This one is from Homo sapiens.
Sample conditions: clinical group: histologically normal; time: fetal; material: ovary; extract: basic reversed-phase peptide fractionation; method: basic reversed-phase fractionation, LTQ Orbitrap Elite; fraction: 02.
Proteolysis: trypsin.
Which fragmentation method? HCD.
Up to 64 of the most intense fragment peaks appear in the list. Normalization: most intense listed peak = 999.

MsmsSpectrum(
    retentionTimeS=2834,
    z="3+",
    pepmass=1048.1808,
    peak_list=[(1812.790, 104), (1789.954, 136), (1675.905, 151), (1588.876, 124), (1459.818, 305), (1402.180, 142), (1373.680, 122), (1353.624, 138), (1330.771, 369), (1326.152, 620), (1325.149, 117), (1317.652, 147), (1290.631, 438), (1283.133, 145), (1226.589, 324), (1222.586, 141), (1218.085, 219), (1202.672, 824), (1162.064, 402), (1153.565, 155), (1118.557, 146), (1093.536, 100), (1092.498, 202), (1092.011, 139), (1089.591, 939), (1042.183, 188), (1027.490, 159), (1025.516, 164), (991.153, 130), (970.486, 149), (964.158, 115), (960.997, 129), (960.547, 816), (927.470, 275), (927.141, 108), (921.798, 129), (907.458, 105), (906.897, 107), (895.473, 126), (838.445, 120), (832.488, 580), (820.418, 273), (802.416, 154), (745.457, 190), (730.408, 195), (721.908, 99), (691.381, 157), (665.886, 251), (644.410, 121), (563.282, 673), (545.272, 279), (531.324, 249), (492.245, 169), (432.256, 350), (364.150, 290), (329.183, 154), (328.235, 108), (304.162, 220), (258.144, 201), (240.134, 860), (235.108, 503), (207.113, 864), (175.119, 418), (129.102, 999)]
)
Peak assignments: 175.119 is y1 +R; 304.162 is y2 +E; 432.256 is y3 +K; 531.324 is y4 +V; 644.410 is y5 +I; 745.457 is y6 +T; 832.488 is y7 +S; 960.547 is y8 +Q; 1089.591 is y9 +E; 1202.672 is y10 +L; 1330.771 is y11 +K; 665.886 is y11++; 1459.818 is y12 +E; 730.408 is y12++; 1588.876 is y13 +E; 1675.905 is y14 +S; 838.445 is y14++; 1789.954 is y15 +N; 895.473 is y15++; 960.997 is y16++ +M; 1025.516 is y17++ +E; 1118.557 is y18++ +W; 1162.064 is y19++ +S; 1226.589 is y20++ +E; 1290.631 is y21++ +K; 1326.152 is y22++ +A; 927.141 is y23+++ +K; 235.108 is b2 +SF; 364.150 is b3 +E; 492.245 is b4 +K; 563.282 is b5 +A; 691.381 is b6 +K; 820.418 is b7 +E; 907.458 is b8 +S; 1093.536 is b9 +W; 1222.586 is b10 +E; 1353.624 is b11 +M; 1812.790 is b15; 906.897 is b15++; 1027.490 is b17++ +KL; 1092.011 is b18++ +E; 721.908 is y12-NH3++; 1153.565 is y19-NH3++; 1218.085 is y20-NH3++; 1317.652 is y22-NH3++; 545.272 is b5-H2O; 802.416 is b7-H2O; 207.113 is a2; 1042.183 is parent-H2O+++; 240.134 is int EK-H2O; 258.144 is int EK; 328.235 is int KAK; 329.183 is int EKA; 927.470 is y23+++ iso1
Top hit: SFEKAKESWEMNSEEKLEQSTIVKER, 99%
Modified residues: none; Theoretical neutral mass: 3141.5288 Da; Mass error: -2.6 ppm; Explained intensity: 87%; Backbone bonds with an ion: 24 of 25; From protein: Peptidyl-prolyl cis-trans isomerase FKBP4 (FKBP4, Q02790); Position in protein: 251-276; Neutral mass: 3141.521 Da